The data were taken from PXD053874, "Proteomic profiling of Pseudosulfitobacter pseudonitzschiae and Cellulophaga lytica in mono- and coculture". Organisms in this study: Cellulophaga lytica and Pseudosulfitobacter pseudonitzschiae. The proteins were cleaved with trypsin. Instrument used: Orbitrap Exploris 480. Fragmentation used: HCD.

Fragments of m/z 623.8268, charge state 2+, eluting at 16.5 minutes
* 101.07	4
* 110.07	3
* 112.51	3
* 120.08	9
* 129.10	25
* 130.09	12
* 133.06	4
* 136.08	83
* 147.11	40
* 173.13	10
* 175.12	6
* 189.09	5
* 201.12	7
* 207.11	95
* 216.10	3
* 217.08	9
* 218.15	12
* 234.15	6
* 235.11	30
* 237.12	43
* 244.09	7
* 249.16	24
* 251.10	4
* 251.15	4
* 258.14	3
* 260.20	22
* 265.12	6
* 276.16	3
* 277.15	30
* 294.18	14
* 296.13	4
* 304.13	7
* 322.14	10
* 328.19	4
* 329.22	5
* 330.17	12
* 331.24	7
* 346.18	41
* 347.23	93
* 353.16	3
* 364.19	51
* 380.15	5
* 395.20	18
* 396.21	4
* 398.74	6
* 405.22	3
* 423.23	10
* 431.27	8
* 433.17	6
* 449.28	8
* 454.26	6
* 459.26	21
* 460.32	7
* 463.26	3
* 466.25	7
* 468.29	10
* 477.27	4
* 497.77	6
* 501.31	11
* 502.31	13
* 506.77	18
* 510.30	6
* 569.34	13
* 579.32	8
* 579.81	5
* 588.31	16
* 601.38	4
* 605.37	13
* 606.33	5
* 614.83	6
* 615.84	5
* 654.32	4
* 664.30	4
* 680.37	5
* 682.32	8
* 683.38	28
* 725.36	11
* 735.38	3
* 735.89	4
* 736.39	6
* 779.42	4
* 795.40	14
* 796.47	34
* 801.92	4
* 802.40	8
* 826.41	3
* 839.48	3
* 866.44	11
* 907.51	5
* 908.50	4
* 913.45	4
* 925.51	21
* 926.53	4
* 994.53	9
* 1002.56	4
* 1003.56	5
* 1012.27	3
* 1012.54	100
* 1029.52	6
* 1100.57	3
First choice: AYSELNTHLAK [high]
Chemical formula: C55H87N15O18
Calculated monoisotopic mass: 1245.6354 Da
Error: +3.0 ppm
Explained intensity: 48%
Protein: 3-dehydroquinate synthase (Celly_2976, F0RCR1)
Position in protein: 17-27
Organism: Cellulophaga lytica
Neutral mass: 1245.639 Da
Stretches of unproven order: none
Fragment annotation: {"110.07": "imm(H)", "129.10": "y1-H2O", "130.09": "y1-NH3", "136.08": "imm(Y)", "147.11": "y1", "189.09": "internal-SE-CO", "201.12": "y2-NH3", "207.11": "a2", "216.10": "internal-NT", "217.08": "internal-SE", "218.15": "y2", "235.11": "b2", "251.10": "internal-YS", "304.13": "b3-H2O", "322.14": "b3", "330.17": "internal-SEL", "331.24": "y3", "353.16": "internal-NTH", "433.17": "b4-H2O", "454.26": "y8-H2O^2+", "463.26": "y8^2+", "468.29": "y4", "497.77": "y9-H2O^2+", "506.77": "y9^2+", "569.34": "y5", "588.31": "y10^2+", "614.83": "prec-H2O^2+", "683.38": "y6", "796.47": "y7", "925.51": "y8", "994.53": "y9-H2O", "1012.54": "y9"}